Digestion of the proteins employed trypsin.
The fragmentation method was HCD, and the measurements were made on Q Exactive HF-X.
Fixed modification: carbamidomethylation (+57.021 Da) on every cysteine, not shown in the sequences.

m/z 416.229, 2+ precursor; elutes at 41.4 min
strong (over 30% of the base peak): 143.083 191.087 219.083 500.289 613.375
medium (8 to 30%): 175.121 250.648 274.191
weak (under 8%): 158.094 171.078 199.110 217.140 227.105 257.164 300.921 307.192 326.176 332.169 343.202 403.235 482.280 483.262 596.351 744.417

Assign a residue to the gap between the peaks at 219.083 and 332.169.
It works out to 113.086, which fits leucine or isoleucine (L/I) (residue mass 113.084).

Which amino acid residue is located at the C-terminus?
Arginine (R).

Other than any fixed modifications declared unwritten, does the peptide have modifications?
No modification to report.

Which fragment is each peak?
y1 +R 175.12 | y2 +V 274.19 | y3 +E 403.24 | y4 +P 500.29 | y4++ 250.65 | y5 +L 613.38 | y5++ 307.19 | y6 +M 744.42 | b2 +SM 219.08 | b3 +L 332.17 | y1-NH3 158.09 | y2-NH3 257.16 | y4-H2O 482.28 | y4-NH3 483.26 | y5-NH3 596.35 | a2 191.09 | internal PE-CO 199.11 | internal PE 227.11 | internal PEV 326.18

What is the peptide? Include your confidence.
SMLPEVR - almost certain